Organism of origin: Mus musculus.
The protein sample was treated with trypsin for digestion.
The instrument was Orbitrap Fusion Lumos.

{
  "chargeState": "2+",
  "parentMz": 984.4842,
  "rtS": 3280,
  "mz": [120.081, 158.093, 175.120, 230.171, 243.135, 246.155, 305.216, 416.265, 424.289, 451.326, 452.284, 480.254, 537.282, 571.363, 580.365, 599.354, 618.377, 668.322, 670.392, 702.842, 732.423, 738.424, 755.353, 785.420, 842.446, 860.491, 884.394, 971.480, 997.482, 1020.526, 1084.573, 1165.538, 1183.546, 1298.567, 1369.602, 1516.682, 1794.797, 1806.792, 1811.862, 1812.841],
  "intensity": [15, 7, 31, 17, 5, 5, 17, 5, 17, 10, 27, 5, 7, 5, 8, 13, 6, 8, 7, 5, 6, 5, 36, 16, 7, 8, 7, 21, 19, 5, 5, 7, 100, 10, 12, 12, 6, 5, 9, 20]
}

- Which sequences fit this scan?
  (tmtpro)-FFADGELESMGFSAR
ID confidence: high

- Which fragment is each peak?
  y1 (175.12), y2 (246.16), y4 (480.25), y5 (537.28), y6 (668.32), y7 (755.35), y8 (884.39), y9 (997.48), y11 (1183.55), y12 (1298.57), y13 (1369.60), y14 (1516.68), b1 (452.28), b2 (599.35), b3 (670.39), b4 (785.42), b5 (842.45), b6 (971.48), b7 (1084.57), y1-NH3 (158.09), y11-H2O (1165.54), a1 (424.29), a2 (571.36), int. EL (243.14), immonium F (120.08), intact tag (305.22)

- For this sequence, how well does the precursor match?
  The calculated m/z comes out at 984.4783, for an error of +6.0 ppm.